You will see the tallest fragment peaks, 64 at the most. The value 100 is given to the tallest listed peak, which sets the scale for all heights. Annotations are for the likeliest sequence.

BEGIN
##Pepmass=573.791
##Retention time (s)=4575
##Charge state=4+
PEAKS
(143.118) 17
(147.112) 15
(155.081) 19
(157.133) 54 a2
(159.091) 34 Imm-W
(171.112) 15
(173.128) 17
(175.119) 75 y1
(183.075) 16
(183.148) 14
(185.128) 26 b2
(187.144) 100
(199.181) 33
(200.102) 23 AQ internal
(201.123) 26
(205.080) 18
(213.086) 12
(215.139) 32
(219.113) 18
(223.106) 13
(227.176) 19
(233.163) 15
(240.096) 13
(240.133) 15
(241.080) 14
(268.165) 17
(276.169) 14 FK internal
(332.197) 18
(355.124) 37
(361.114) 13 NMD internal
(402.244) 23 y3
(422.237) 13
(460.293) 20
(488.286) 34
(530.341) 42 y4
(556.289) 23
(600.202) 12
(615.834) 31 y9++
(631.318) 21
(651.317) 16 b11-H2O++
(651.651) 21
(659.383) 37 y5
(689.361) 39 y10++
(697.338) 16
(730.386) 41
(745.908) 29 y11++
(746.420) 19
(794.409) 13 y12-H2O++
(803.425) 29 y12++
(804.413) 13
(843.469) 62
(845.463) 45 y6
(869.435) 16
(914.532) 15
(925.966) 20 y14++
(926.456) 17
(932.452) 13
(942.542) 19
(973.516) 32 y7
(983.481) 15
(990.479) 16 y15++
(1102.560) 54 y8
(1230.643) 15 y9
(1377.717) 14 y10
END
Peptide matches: {"LAQENMDLFKEQWEKQVR": "99%"}
Formula: C101H158N28O31S
Explained intensity: 43%
Cleavages seen: 14 of 17
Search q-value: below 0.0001
Protein match: Catenin alpha-1 (CTNNA1, A0A9L0RRN9)
Measured neutral mass: 2291.135 Da
Residues whose order the peaks leave open: L1-A2, N5-M6, Q16-V17

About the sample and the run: The analysed material came from Equus caballus. Digestion enzyme: trypsin. MS2 fragmentation method: HCD.